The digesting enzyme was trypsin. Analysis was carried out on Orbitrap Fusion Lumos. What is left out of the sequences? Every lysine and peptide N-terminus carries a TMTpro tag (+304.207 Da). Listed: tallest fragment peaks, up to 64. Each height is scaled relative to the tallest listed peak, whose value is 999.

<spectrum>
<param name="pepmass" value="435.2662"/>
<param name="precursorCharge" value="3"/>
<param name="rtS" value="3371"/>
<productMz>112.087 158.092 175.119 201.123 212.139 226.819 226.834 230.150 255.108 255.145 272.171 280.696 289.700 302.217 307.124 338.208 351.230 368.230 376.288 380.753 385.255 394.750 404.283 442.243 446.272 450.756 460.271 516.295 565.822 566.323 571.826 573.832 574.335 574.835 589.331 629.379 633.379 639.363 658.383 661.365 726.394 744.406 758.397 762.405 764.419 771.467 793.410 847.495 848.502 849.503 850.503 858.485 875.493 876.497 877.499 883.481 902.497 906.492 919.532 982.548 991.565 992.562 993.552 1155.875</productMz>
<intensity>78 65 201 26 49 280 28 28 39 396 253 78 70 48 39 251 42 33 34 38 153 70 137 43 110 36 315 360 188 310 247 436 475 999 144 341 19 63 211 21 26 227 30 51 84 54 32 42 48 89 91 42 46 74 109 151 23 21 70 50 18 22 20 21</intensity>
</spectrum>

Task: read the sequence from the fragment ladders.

In neutral form, the 3+ precursor at m/z 435.2662 has a mass of 1302.777 Da.

y ladder, starting at 19.018 for water plus a proton, read from the C-terminus:
y1 175.119: +156.101 = R
y2 272.171: +97.052 = P
y3 385.255: +113.084 = L/I
y4 516.295: +131.040 = M
y5 629.379: +113.084 = L/I
y6 744.406: +115.027 = D
Whole peptide (MH+) minus the last y ion: 559.38 = possibly R + V, after taking off the terminal +304.21 (order not shown)

The b series is read from the N-terminus and starts from a proton (1.007):
b1 404.283: +403.276 = V with the terminal +304.21
b(n) 919.532: +515.249 = an unread stretch
End of the b ladder to MH+ - H2O: 366.24 = an unread stretch

Between the cleavages of b 404.283 and y 744.406, by the precursor mass: 156.10 = R

So the match is VRDIMIPR, and its mass works out to 1302.777 Da. The steps do not tell L from I, so the letters chosen there are not shown by the ladders.

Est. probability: 99%
Matched peaks: {"175.119": "y1", "272.171": "y2", "385.255": "y3", "516.295": "y4", "629.379": "y5", "744.406": "y6", "450.756": "y7++", "404.283": "b1", "280.696": "b2++", "338.208": "b3++", "394.750": "b4++", "919.532": "b5", "460.271": "b5++", "158.092": "y1-NH3", "255.145": "y2-NH3", "368.230": "y3-NH3", "726.394": "y6-H2O", "883.481": "y7-NH3", "442.243": "y7-NH3++", "658.383": "b3-NH3", "771.467": "b4-NH3", "376.288": "a1", "112.087": "imm. R-NH3"}